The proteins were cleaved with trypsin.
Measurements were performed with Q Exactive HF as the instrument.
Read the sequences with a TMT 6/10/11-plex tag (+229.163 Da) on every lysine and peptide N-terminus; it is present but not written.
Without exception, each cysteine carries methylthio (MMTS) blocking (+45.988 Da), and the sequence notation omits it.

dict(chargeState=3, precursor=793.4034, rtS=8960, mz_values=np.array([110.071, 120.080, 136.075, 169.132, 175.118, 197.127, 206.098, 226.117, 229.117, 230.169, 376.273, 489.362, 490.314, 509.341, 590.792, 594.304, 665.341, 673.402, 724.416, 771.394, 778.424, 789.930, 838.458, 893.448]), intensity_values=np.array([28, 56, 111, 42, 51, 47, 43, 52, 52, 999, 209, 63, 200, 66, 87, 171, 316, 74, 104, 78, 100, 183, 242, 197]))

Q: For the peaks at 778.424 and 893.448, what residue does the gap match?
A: That is a gap of 115.024, so it matches aspartate (D) (residue mass 115.027).

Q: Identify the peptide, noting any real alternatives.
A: {"YNSALDTNATM(ox)INSFNK": "99%"}

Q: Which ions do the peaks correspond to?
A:
120.080 → imm. F
136.075 → imm. Y
229.117 → int LD
230.169 → tag ion
376.273 → y1
490.314 → y2
594.304 → b3
665.341 → b4
724.416 → y4
778.424 → b5
838.458 → y5
893.448 → b6

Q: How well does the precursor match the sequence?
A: Error in ppm: -4.4 (calculated m/z 793.4069).

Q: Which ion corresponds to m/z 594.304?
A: The ion at m/z 594.304 is b3, corresponding to the first 3 residues (YNS), charge 1+.

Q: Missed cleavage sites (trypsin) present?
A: No, none.

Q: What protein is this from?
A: Zinc fingers and homeoboxes protein 2 (Zhx2, Q8C0C0, Mus musculus), residues 267 to 283 (other genes whose proteins hold it: 1).